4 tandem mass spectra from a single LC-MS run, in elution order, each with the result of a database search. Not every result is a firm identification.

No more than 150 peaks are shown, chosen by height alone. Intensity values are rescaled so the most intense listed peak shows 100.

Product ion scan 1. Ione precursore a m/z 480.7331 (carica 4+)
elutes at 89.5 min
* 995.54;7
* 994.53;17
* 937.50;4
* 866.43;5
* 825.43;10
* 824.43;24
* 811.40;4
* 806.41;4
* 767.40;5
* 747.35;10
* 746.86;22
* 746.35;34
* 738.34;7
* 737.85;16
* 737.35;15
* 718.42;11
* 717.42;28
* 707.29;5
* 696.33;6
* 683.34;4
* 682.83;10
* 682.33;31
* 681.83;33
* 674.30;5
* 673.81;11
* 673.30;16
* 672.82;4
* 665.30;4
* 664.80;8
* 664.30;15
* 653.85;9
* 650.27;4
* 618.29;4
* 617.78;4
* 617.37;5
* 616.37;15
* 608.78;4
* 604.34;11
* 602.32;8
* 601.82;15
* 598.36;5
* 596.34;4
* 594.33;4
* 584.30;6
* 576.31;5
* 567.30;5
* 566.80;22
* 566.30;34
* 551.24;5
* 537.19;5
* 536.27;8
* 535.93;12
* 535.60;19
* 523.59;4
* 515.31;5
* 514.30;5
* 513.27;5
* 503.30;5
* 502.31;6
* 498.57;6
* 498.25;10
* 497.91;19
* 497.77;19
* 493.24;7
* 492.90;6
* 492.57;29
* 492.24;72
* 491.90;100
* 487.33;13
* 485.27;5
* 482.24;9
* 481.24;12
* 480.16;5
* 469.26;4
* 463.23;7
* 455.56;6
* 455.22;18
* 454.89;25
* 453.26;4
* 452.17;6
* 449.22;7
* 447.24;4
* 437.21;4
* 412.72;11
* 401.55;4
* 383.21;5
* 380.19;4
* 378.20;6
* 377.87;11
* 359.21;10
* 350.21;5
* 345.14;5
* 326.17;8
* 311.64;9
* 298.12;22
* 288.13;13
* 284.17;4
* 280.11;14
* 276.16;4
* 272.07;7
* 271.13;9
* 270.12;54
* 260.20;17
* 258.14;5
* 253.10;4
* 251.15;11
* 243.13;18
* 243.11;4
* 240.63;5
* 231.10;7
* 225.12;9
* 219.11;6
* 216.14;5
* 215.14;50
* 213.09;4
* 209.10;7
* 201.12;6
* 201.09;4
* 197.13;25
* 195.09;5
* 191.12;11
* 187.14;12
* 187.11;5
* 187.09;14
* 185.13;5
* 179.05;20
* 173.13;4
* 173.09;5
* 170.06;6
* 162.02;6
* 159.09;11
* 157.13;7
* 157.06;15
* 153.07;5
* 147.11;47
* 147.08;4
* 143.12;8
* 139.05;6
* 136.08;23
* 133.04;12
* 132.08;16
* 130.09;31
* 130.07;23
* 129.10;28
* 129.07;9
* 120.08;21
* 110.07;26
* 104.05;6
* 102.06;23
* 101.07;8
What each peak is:
| m/z | ion |
|---|---|
| 147.11 | y1 |
| 276.16 | y2 |
| 503.30 | y4 |
| 604.34 | y5 |
| 767.40 | y6 |
| 824.43 | y7 |
| 412.72 | y7(2+) |
| 937.50 | y8 |
| 469.26 | y8(2+) |
| 994.53 | y9 |
| 497.77 | y9(2+) |
| 566.30 | y10(2+) |
| 377.87 | y10(3+) |
| 601.82 | y11(2+) |
| 401.55 | y11(3+) |
| 681.83 | y12(2+) |
| 454.89 | y12(3+) |
| 746.35 | y13(2+) |
| 497.91 | y13(3+) |
| 535.60 | y14(3+) |
| 129.10 | y1-H2O |
| 130.09 | y1-NH3 |
| 258.14 | y2-H2O |
| 806.41 | y7-H2O |
| 672.82 | y12-H2O(2+) |
| 737.35 | y13-H2O(2+) |
| 298.12 | b2-H2O |
| 102.06 | a1 |
| 288.13 | a2 |
| 110.07 | H immonium |
| 133.04 | C(cam) immonium |
| 136.08 | Y immonium |
| 159.09 | W immonium |
| 378.20 | y10(3+) isotope |
| 455.22 | y12(3+) isotope |
| 455.56 | y12(3+) 2nd isotope |
| 535.93 | y14(3+) isotope |
| 536.27 | y14(3+) 2nd isotope |
| 566.80 | y10(2+) isotope |
| 567.30 | y10(2+) 2nd isotope |
| 602.32 | y11(2+) isotope |
| 682.33 | y12(2+) isotope |
| 737.85 | y13-H2O(2+) isotope |
| 746.86 | y13(2+) isotope |
| 747.35 | y13(2+) 2nd isotope |
| 825.43 | y7 isotope |
| 995.54 | y9 isotope |
Peptide candidates:
* EWIEC[+57.0215]AHGIGYTRAEK [confident]
Modified residues: carbamidomethylation on C5
Calculated mass: 1918.8996 Da
Backbone bonds with an ion: 13 of 15
Order not fixed by the main ion series: E1-W2, R13-A14

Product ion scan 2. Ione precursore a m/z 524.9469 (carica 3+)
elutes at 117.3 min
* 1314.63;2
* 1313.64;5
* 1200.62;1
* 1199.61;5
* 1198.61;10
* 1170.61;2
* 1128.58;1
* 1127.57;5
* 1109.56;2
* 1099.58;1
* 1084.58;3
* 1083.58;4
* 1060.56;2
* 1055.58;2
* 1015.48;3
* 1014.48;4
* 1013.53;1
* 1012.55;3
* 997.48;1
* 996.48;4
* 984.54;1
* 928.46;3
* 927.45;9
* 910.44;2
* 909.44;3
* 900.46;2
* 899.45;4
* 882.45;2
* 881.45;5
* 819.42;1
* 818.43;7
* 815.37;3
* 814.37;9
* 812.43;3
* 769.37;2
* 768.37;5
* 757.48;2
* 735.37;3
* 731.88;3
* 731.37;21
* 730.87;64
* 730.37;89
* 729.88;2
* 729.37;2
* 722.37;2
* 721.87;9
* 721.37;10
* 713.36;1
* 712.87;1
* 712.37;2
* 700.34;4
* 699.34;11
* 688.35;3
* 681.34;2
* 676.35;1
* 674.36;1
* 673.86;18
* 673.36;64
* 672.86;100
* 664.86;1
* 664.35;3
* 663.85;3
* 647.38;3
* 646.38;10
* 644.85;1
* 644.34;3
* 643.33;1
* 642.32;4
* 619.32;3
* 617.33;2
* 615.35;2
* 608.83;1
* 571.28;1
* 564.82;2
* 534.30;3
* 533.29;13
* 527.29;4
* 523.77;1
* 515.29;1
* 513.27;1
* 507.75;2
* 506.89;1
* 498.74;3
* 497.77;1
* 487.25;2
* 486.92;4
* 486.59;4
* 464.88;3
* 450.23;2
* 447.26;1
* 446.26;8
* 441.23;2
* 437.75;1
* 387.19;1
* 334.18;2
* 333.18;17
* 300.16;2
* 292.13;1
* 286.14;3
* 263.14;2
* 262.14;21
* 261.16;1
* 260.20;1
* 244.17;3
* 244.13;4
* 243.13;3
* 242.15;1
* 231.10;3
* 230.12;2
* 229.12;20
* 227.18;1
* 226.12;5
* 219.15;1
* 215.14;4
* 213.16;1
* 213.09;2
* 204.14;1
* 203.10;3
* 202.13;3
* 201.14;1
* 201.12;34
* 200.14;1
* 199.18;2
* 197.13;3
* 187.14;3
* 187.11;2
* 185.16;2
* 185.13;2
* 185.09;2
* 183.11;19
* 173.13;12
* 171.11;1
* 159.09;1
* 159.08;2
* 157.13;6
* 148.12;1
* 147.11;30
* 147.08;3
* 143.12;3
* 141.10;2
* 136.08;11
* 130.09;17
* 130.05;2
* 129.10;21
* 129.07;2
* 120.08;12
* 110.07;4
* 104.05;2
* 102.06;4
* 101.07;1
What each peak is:
| m/z | ion |
|---|---|
| 147.11 | y1 |
| 262.14 | y2 |
| 333.18 | y3 |
| 446.26 | y4 |
| 533.29 | y5 |
| 646.38 | y6 |
| 818.43 | y8 |
| 608.83 | y11(2+) |
| 644.34 | y12(2+) |
| 672.86 | y13(2+) |
| 730.37 | y14(2+) |
| 487.25 | y14(3+) |
| 229.12 | b2 |
| 286.14 | b3 |
| 513.27 | b5 |
| 812.43 | b8 |
| 927.45 | b9 |
| 1127.57 | b11 |
| 129.10 | y1-H2O |
| 130.09 | y1-NH3 |
| 244.13 | y2-H2O |
| 515.29 | y5-H2O |
| 663.85 | y13-H2O(2+) |
| 721.37 | y14-H2O(2+) |
| 909.44 | b9-H2O |
| 1109.56 | b11-H2O |
| 201.12 | a2 |
| 101.07 | GA-CO internal |
| 129.07 | GA internal |
| 157.13 | LA-CO internal |
| 185.13 | LA internal |
| 215.14 | LE-CO internal |
| 243.13 | LE internal |
| 300.16 | LEG internal |
| 387.19 | SLAD internal |
| 102.06 | E immonium |
| 148.12 | y1 isotope |
| 202.13 | a2 isotope |
| 230.12 | b2 isotope |
| 263.14 | y2 isotope |
| 334.18 | y3 isotope |
| 447.26 | y4 isotope |
| 534.30 | y5 isotope |
| 647.38 | y6 isotope |
| 664.35 | y13-H2O(2+) isotope |
| 664.86 | y13-H2O(2+) 2nd isotope |
| 673.36 | y13(2+) isotope |
| 673.86 | y13(2+) 2nd isotope |
| 721.87 | y14-H2O(2+) isotope |
| 722.37 | y14-H2O(2+) 2nd isotope |
| 730.87 | y14(2+) isotope |
| 731.37 | y14(2+) 2nd isotope |
| 731.88 | y14(2+) 3rd isotope |
| 910.44 | b9-H2O isotope |
| 928.46 | b9 isotope |
| 1128.58 | b11 isotope |
Peptide candidates:
* LDGARLEGDLSLADK [leaning]
* LDAGRLEGDLSLADK [doubtful]
More than one sequence is compatible with the scan.

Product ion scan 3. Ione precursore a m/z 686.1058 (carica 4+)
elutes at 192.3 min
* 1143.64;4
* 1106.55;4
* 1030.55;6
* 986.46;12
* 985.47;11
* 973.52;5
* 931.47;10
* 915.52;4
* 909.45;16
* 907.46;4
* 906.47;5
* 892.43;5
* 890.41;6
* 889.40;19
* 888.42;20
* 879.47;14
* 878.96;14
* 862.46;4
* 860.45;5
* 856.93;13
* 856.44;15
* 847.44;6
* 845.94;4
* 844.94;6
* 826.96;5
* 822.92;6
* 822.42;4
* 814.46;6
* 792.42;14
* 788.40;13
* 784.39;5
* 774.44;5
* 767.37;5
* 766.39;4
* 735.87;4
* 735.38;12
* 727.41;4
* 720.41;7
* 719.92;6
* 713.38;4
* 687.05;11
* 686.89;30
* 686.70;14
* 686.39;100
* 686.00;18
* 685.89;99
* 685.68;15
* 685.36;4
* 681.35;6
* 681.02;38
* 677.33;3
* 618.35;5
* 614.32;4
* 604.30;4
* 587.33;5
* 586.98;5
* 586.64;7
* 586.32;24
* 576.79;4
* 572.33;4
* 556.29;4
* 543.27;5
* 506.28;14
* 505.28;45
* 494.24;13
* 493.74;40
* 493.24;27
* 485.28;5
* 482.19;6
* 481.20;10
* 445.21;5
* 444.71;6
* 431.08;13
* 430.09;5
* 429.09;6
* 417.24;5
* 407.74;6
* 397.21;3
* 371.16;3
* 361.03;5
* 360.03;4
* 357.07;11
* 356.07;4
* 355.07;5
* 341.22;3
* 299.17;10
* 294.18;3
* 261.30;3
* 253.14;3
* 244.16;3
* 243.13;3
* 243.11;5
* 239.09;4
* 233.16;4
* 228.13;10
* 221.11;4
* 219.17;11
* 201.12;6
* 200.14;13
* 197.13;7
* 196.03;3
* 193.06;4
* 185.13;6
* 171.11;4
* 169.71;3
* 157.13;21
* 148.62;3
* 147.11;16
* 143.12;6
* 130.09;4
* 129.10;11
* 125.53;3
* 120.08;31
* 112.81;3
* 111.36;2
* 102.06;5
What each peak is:
| m/z | ion |
|---|---|
| 147.11 | y1 |
| 294.18 | y2 |
| 505.28 | y4 |
| 253.14 | y4(2+) |
| 677.33 | y6 |
| 888.42 | y8 |
| 444.71 | y8(2+) |
| 985.47 | y9 |
| 493.24 | y9(2+) |
| 735.38 | y13(2+) |
| 856.44 | y15(2+) |
| 185.13 | b2 |
| 299.17 | b3 |
| 784.39 | b8 |
| 931.47 | b9 |
| 1030.55 | b10 |
| 822.42 | b15(2+) |
| 878.96 | b16(2+) |
| 129.10 | y1-H2O |
| 130.09 | y1-NH3 |
| 847.44 | y15-H2O(2+) |
| 766.39 | b8-H2O |
| 767.37 | b8-NH3 |
| 157.13 | a2 |
| 481.20 | PPNGD internal |
| 485.28 | ISRQ internal |
| 102.06 | E immonium |
| 120.08 | F immonium |
| 445.21 | y8(2+) isotope |
| 506.28 | y4 isotope |
| 822.92 | b15(2+) isotope |
| 879.47 | b16(2+) isotope |
Peptide candidates:
* AINQQTGAFVEISRQLPPNGDPNFK [confident]
Modified residues: none
Calculated mass: 2740.3933 Da
Backbone bonds with an ion: 13 of 24
Order not fixed by the main ion series: A1-I2, Q4-A8, E11-I12, S13-Q15, P18-N19, G20-D21, P22-N23

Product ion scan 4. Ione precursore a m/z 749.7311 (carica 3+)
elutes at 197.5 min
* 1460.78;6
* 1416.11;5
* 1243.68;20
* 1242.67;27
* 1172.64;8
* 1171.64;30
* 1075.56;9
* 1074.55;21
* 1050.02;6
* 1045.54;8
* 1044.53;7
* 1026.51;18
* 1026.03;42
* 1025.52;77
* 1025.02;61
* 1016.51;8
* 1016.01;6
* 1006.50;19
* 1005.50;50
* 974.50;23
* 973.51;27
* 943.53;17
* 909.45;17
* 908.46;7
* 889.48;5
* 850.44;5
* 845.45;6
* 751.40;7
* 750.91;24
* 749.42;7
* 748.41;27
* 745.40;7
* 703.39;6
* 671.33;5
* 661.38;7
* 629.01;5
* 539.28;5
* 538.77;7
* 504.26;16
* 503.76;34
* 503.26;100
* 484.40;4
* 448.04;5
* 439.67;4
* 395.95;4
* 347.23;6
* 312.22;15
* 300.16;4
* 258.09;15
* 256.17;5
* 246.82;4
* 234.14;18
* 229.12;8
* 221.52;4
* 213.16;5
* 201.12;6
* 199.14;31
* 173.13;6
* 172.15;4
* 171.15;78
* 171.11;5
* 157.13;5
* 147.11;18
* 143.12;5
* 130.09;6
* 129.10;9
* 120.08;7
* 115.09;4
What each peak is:
| m/z | ion |
|---|---|
| 147.11 | y1 |
| 234.14 | y2 |
| 347.23 | y3 |
| 661.38 | y7 |
| 908.46 | y9 |
| 1005.50 | y10 |
| 503.26 | y10(2+) |
| 538.77 | y11(2+) |
| 1025.02 | y20(2+) |
| 1074.55 | y21(2+) |
| 199.14 | b2 |
| 256.17 | b3 |
| 943.53 | b9 |
| 1171.64 | b11 |
| 1242.67 | b12 |
| 129.10 | y1-H2O |
| 130.09 | y1-NH3 |
| 1016.01 | y20-H2O(2+) |
| 1016.51 | y20-NH3(2+) |
| 171.15 | a2 |
| 173.13 | IS-CO internal |
| 201.12 | IS internal |
| 213.16 | VL internal |
| 229.12 | LD internal |
| 258.09 | PC[+57.0215] internal |
| 300.16 | LDA internal |
| 120.08 | F immonium |
| 172.15 | a2 isotope |
| 503.76 | y10(2+) isotope |
| 504.26 | y10(2+) 2nd isotope |
| 539.28 | y11(2+) isotope |
| 1025.52 | y20(2+) isotope |
| 1026.03 | y20(2+) 2nd isotope |
| 1172.64 | b11 isotope |
| 1243.68 | b12 isotope |
Peptide candidates:
* VVGGFDRVLLDAPC[+57.0215]SGTGVISK [confident]
Modified residues: carbamidomethylation on C14
Calculated mass: 2246.1729 Da
Backbone bonds with an ion: 11 of 21
Order not fixed by the main ion series: G4-L9, L10-D11, C14-S15, G16-V19

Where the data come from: The sample was sourced from Homo sapiens. Sample details: material: colorectal tissue, microdissected cells (FFPE); clinical group: adenoma. Cleavage enzyme: trypsin. The experiment used HCD for fragmentation.